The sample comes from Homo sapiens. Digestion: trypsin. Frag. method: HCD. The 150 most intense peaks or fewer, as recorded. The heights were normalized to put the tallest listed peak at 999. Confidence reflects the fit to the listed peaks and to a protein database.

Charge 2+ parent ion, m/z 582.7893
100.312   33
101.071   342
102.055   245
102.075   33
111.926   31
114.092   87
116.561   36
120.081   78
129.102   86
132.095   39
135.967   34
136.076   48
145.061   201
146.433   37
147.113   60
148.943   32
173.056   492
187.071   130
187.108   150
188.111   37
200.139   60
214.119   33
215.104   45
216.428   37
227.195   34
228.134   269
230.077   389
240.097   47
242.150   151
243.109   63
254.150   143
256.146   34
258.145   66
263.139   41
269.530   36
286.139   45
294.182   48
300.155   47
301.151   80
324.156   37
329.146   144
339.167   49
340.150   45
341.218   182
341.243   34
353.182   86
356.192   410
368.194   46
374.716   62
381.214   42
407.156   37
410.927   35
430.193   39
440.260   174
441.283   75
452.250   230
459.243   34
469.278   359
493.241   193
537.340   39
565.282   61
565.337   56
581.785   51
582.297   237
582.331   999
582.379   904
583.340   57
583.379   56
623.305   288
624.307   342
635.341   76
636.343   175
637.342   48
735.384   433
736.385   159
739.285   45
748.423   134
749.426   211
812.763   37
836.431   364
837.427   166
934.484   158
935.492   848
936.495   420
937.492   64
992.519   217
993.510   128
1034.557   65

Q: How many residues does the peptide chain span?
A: It contains 10 residues.

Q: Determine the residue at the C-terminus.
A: K = lysine.

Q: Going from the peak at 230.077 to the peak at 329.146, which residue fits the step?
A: The spacing of 99.069 matches valine (V), whose residue mass is 99.068.

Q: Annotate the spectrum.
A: y1 (147.11) | y2 (294.18) | y3 (381.21) | y4 (452.25) | y6 (735.38) | y6^2 (368.19) | y7 (836.43) | y8 (935.49) | y9 (992.52) | b1 (173.06) | b2 (230.08) | b3 (329.15) | b4 (430.19) | y1-H2O (129.10) | y8-H2O^2 (459.24) | a1 (145.06) | a3 (301.15) | int. GVT (258.15) | imm E (102.06) | imm F (120.08) | y6 M+1 (736.39) | y7 M+1 (837.43) | y8 M+1 (936.50) | y8 M+2 (937.49)

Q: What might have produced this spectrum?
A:
1) [+43.0058]-EGVTPWASFK [0.99]

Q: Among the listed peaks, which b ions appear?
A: b1, b2, b3 and b4.

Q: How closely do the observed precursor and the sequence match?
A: m/z calculated: 582.7878. Resulting error: +2.5 ppm.